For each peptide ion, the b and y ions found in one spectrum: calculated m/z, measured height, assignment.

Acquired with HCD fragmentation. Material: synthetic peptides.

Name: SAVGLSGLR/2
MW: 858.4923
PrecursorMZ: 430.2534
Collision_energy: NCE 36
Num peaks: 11
159.076 24 b2
175.119 12 y1
258.145 6 b3
315.166 4 b4
345.224 6 y3
428.250 2 b5
432.257 27 y4
545.341 14 y5
602.362 100 y6
701.430 30 y7
772.468 1 y8

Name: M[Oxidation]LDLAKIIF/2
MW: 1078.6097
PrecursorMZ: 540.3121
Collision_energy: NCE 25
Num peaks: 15
166.086 100 y1
261.127 21 b2
279.170 28 y2
376.154 18 b3
401.231 15 b7++
457.773 18 b8++
489.238 9 b4
560.275 9 b5
591.386 16 y5
688.370 19 b6
704.471 9 y6
801.454 82 b7
819.497 29 y7
914.538 50 b8
932.582 6 y8

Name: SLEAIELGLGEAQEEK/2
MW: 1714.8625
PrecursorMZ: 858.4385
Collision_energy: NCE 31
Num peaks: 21
147.113 3 y1
201.123 35 b2
276.155 7 y2
330.166 41 b3
401.203 54 b4
405.198 8 y3
514.287 14 b5
533.257 12 y4
604.294 22 y5
643.330 14 b6
733.336 12 y6
756.414 2 b7
790.358 60 y7
813.435 7 b8
903.442 22 y8
960.463 100 y9
1073.547 46 y10
1202.590 54 y11
1315.674 15 y12
1386.711 10 y13
1515.754 2 y14

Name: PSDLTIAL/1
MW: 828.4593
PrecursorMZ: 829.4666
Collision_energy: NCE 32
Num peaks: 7
185.092 8 b2
203.139 3 y2
300.119 100 b3
413.203 47 b4
514.251 47 b5
627.335 15 b6
698.372 10 b7

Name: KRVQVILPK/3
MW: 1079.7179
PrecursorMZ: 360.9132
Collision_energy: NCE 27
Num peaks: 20
147.113 21 y1
192.640 3 b3++
235.670 3 y4++
244.166 100 y2
256.669 3 b4++
285.203 2 b2
306.203 11 b5++
357.250 43 y3
362.745 32 b6++
384.272 3 b3
419.287 16 b7++
467.813 2 b8++
470.334 22 y4
476.819 17 y8++
512.330 7 b4
569.402 10 y5
611.399 11 b5
697.461 1 y6
724.483 17 b6
837.567 6 b7

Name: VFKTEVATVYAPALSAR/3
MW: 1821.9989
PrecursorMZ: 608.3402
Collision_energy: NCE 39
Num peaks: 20
175.119 13 y1
246.156 3 y2
247.144 3 b2
307.685 22 y6++
333.188 7 y3
375.239 1 b3
438.745 2 b8++
446.272 19 y4
476.287 2 b4
517.309 22 y5
605.329 5 b5
614.362 100 y6
685.399 26 y7
704.398 6 b6
775.435 5 b7
848.462 35 y8
876.483 10 b8
947.531 4 y9
975.551 3 b9
1048.579 2 y10

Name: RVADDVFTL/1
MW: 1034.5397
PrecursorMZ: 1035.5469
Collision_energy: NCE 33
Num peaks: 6
327.214 6 b3
442.241 70 b4
557.268 100 b5
656.336 6 b6
803.405 9 b7
904.452 8 b8

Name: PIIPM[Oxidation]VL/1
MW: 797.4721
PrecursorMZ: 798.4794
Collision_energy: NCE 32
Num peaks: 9
211.144 14 b2
231.170 3 y2
324.228 4 b3
378.206 6 y3
421.281 2 b4
475.258 100 y4
568.316 3 b5
588.343 3 y5
667.385 5 b6

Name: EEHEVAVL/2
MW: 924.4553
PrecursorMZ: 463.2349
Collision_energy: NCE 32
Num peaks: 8
132.102 77 y1
231.170 11 y2
312.635 2 b5++
396.151 27 b3
525.194 52 b4
624.262 57 b5
695.299 100 b6
794.368 14 b7

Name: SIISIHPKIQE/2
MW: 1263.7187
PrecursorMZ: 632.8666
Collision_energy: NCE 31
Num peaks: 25
148.060 3 y1
201.123 78 b2
276.119 13 y2
314.207 19 b3
326.195 1 b6++
376.208 10 y6++
389.203 7 y3
401.239 18 b4
432.751 5 y7++
476.267 19 y8++
495.311 2 b9++
514.324 2 b5
517.298 13 y4
532.809 51 y9++
559.340 4 b10++
589.351 3 y10++
614.351 100 y5
651.382 23 b6
748.435 2 b7
751.410 44 y6
864.494 14 y7
876.530 8 b8
951.526 49 y8
989.614 8 b9
1064.610 37 y9

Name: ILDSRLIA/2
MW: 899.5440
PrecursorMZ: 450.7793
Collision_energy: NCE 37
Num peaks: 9
203.139 2 y2
227.175 9 b2
293.171 1 b5++
472.324 3 y4
559.356 85 y5
585.336 20 b5
674.383 100 y6
698.420 8 b6
787.467 51 y7

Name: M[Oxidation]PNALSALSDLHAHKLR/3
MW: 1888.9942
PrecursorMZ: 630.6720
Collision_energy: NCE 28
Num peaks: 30
175.119 12 y1
245.095 20 b2
288.203 6 y2
359.138 7 b3
381.230 19 y6++
416.298 9 y3
430.175 12 b4
437.772 40 y7++
495.286 6 y8++
538.802 23 y9++
543.260 7 b5
553.357 21 y4
595.344 31 y10++
624.394 36 y5
630.862 54 y11++
633.811 4 b12++
669.330 2 b13++
674.378 100 y12++
701.329 2 b7
730.920 46 y13++
761.453 16 y6
766.439 40 y14++
823.460 35 y15++
871.987 23 y16++
874.537 6 y7
989.564 2 y8
1016.472 4 b10
1076.596 10 y9
1189.680 2 y10
1347.749 4 y12